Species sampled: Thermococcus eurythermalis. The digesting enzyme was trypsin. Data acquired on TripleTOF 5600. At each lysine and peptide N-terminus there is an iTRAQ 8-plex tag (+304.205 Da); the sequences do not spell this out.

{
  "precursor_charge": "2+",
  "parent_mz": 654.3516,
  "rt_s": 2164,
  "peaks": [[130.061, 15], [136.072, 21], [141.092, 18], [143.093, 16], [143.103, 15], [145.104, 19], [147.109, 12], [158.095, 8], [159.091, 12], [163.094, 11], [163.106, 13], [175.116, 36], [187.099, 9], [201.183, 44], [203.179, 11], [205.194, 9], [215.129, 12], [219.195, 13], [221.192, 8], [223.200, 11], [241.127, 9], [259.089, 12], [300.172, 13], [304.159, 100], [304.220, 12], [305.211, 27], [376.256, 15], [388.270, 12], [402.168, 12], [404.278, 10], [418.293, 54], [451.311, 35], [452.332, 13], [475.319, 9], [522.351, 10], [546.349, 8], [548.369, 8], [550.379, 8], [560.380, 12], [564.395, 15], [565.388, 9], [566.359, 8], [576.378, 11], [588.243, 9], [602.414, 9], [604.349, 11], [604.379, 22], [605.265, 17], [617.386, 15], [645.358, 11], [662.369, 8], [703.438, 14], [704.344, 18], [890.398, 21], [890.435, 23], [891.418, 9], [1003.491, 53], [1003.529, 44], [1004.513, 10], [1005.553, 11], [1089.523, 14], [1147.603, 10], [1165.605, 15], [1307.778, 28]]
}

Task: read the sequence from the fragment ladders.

A precursor at m/z 654.3516 with charge 2+ means a neutral mass of 1306.689 Da.

y fragments, read from the C-terminus, starting with one water and one proton (19.018):
y1 175.116: +156.098 = R
y2 304.159: +129.043 = E
y4 605.265: +301.106 = possibly D + W (order not shown)
y5 704.344: +99.079 = V
Gap between the last y ion and the whole peptide (MH+): 603.35 = possibly L/I + W, after taking off the terminal +304.21 (order not shown)

b ladder from the N-terminus, baseline proton = 1.007:
b1 418.293: +417.286 = L/I with the terminal +304.21
b2 604.379: +186.086 = W
b3 703.438: +99.059 = V

Reading, N- to C-terminus: LWV(301.106 Da)ER (unresolved stretches are given as masses). Any L could be I.

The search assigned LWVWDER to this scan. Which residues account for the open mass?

WD accounts for the 301.106 gap (calc. 301.106).
The peptide's calculated mass is 1306.698 Da.

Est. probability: 0.98
Peak identities: y(1)-NH3 = 158.10 | imm. W = 159.09 | y(1) = 175.12 | y(2) = 304.16 | whole tag = 305.21 | y(3)-NH3 = 402.17 | b(1) = 418.29 | a(2) = 576.38 | y(4)-NH3 = 588.24 | b(2) = 604.38 | y(4) = 605.27 | precursor-H2O++ = 645.36 | b(3) = 703.44 | y(5) = 704.34 | y(6) = 890.40